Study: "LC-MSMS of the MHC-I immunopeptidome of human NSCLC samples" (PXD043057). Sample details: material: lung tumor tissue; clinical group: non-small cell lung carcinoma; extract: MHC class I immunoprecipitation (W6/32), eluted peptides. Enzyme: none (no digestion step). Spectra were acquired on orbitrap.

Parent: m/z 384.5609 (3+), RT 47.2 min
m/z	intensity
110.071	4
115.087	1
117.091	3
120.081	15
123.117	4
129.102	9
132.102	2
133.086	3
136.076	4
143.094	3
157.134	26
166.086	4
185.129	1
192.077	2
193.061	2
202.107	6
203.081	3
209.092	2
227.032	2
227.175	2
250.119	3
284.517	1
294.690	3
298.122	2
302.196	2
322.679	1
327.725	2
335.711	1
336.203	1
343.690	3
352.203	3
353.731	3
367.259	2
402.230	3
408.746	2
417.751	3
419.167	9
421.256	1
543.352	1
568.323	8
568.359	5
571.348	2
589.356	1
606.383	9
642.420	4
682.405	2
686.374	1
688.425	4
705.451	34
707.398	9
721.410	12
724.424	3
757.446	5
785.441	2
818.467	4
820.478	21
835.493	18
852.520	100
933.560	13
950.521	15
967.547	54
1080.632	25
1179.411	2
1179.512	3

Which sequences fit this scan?
- AIDKRFRVF (very strong, 99%)

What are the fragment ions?
120.081 = imm F | 157.134 = a2 | 166.086 = y1 | 185.129 = b2 | 421.256 = y3 | 568.323 = y4 | 707.398 = y5-NH3 | 724.424 = y5 | 835.493 = y6-NH3 | 852.520 = y6 | 950.521 = y7-NH3 | 967.547 = y7 | 1080.632 = y8

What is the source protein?
ATPase family AAA domain-containing protein 2 (ATAD2, Q6PL18), residues 1001 to 1009.

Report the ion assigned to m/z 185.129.
The m/z 185.129 peak is b2, meaning the first 2 residues (AI), charge 1+.

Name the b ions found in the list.
b2.

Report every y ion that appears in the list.
y1, y3, y4, y5, y6, y7 and y8.